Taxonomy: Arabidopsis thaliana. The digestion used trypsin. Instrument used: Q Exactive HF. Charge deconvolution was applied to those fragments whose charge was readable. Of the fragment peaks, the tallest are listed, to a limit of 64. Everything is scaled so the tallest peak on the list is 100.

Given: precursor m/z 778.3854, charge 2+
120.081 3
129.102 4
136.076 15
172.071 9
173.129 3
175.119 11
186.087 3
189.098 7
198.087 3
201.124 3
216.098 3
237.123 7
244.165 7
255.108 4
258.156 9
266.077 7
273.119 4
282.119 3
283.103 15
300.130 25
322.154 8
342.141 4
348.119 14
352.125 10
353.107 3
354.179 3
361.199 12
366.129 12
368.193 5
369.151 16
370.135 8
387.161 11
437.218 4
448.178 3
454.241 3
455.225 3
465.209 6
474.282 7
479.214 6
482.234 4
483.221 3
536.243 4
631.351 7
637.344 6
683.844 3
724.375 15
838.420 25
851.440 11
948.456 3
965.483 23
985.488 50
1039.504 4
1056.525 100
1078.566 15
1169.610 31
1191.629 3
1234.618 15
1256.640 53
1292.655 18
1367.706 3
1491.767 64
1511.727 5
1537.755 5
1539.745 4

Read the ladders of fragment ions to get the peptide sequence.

Precursor neutral mass is 1554.756 Da (m/z 778.3854, charge state 2+).

We read the y series from the C-terminus, starting from water plus a proton (19.018):
y1 175.119: +156.101 = R
y2 361.199: +186.080 = W
y3 474.282: +113.083 = L/I
y4 637.344: +163.062 = Y
y5 724.375: +87.031 = S
y6 838.420: +114.045 = N
y7 985.488: +147.068 = F
y8 1056.525: +71.037 = A
y9 1169.610: +113.085 = L/I
y10 1256.640: +87.030 = S
Last y ion to whole peptide (MH+): 299.12 = a gap, not read here

Reading the b ions from the N-terminus, with a proton (1.007) as the start:
b2 172.071: +171.064 = a gap, perhaps G + N
b3 300.130: +128.059 = Q
b4 387.161: +87.031 = S

That gives [171.064]QSLAFNSYLWR; these steps do not settle the rest. L is written for L/I.

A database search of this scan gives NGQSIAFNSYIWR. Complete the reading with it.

Gap 171.064 -> NG (171.064)
The peptide's calculated mass is 1554.758 Da.

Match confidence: 0.99
Annotated peaks: immonium F (120.081) | immonium Y (136.076) | b2 (172.071) | internal-SI-28 (173.129) | y1 (175.119) | internal-GQ (186.087) | internal-QS-18 (198.087) | internal-SI (201.124) | internal-QS (216.098) | internal-GQS-18 (255.108) | internal-GQS (273.119) | b3-18 (282.119) | b3-17 (283.103) | b3 (300.130) | y2 (361.199) | b4-18 (369.151) | b4-17 (370.135) | b4 (387.161) | y3 (474.282) | b5-18 (482.234) | b5-17 (483.221) | y4 (637.344) | y11-18^2 (683.844) | y5 (724.375) | y6 (838.420) | y7 (985.488) | y8-17 (1039.504) | y8 (1056.525) | y9 (1169.610) | y10 (1256.640)